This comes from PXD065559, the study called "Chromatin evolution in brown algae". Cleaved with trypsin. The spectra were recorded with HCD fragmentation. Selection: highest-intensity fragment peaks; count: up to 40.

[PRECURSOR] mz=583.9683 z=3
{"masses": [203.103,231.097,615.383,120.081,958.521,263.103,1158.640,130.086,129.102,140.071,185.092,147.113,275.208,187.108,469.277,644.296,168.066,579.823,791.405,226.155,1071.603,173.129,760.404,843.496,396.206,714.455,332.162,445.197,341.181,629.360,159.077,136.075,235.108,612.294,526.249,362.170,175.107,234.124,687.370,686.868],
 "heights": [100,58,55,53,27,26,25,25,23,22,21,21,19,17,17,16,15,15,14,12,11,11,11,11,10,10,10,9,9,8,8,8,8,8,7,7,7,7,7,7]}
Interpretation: TEFDVSLDEVPKDKK (99%)
Calculated mass: 1748.8832 Da
Intensity explained: 77%
Bonds covered: 11 of 14
Order not fixed by the main ion series: T1-E2, P11-D13
What each peak is: 120.081 imm. F, 129.102 y1-H2O, 130.086 y1-NH3, 147.113 y1, 187.108 y3-NH3^2, 203.103 a2, 226.155 int(PK), 231.097 b2, 235.108 int(FD-CO), 263.103 int(FD), 275.208 y2, 341.181 int(PKD), 362.170 int(FDV), 469.277 int(PKDK), 579.823 y10^2, 615.383 y5, 629.360 y11^2, 686.868 y12^2, 687.370 y12^2 iso1, 714.455 y6, 760.404 y13^2, 843.496 y7, 958.521 y8, 1071.603 y9, 1158.640 y10